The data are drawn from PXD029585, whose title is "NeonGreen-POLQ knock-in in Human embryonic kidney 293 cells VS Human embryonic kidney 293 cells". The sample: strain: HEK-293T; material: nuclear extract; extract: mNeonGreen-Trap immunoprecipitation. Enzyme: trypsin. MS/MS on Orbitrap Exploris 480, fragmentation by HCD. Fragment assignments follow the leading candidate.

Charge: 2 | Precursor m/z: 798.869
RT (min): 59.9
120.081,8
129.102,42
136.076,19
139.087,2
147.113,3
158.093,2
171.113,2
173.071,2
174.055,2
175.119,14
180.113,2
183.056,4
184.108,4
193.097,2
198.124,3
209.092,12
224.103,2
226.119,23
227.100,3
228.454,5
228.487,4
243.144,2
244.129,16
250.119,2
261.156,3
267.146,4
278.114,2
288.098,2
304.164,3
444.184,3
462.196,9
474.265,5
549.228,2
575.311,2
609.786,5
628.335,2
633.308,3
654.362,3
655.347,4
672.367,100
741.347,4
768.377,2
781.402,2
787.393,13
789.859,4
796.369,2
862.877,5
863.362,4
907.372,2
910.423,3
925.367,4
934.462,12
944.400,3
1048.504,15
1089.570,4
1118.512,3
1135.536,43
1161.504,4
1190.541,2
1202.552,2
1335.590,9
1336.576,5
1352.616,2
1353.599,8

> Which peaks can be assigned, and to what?
y1 +R (175.12), y2 +E (304.16), y4 +GL (474.27), y5 +T (575.31), y6 +P (672.37), y7 +D (787.39), y8 +F (934.46), y9 +N (1048.50), y10 +S (1135.54), y11 +W[Dioxidation] (1353.60), y12++ +K (741.35), b2 +DK (244.13), b3 +W[Dioxidation] (462.20), b4 +S (549.23), b7 +NFD (925.37), y1-NH3 (158.09), y6-H2O (654.36), y6-NH3 (655.35), y10-NH3 (1118.51), y11-H2O (1335.59), y11-NH3 (1336.58), b2-H2O (226.12), b2-NH3 (227.10), b3-H2O (444.18), precursor-H2O++ (789.86), int(GL) (171.11), Imm-F (120.08)

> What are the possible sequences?
DKW[Dioxidation]SNFDPTGLER
Match confidence: 90%
Runners-up: none